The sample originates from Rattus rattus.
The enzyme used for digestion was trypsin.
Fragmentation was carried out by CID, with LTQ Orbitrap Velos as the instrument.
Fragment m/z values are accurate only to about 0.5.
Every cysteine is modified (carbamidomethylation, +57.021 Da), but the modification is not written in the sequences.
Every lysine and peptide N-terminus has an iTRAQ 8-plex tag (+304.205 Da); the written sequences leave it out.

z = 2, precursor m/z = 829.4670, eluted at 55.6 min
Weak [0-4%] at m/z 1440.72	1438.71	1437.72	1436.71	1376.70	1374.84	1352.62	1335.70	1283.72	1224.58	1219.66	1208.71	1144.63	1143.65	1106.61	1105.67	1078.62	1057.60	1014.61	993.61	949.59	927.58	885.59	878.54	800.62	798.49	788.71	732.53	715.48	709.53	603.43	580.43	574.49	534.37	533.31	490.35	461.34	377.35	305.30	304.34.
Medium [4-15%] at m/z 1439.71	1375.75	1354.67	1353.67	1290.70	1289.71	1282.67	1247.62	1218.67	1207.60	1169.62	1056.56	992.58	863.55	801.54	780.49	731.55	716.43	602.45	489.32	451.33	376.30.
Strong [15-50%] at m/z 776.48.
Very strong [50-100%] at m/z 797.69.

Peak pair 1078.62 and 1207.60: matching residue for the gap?
The gap comes to 128.98. The residue that fits is glutamate (E), residue mass 129.04.

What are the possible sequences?
ALLEM(ox)AEEK [99%]

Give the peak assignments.
376.30: b1, 377.35: b1 isotope, 451.33: y1, 461.34: a2, 489.32: b2, 490.35: b2 isotope, 574.49: a3, 580.43: y2, 602.45: b3, 603.43: b3 isotope, 709.53: y3, 731.55: b4, 732.53: b4 isotope, 780.49: y4, 878.54: b5, 927.58: y5, 949.59: b6, 1056.56: y6, 1057.60: y6 isotope, 1078.62: b7, 1169.62: y7, 1207.60: b8, 1208.71: b8 isotope, 1282.67: y8, 1283.72: y8 isotope

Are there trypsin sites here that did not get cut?
Missed sites: 0.

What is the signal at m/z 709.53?
Ion y3 is the peak at m/z 709.53: the last 3 residues (EEK), charge 1+.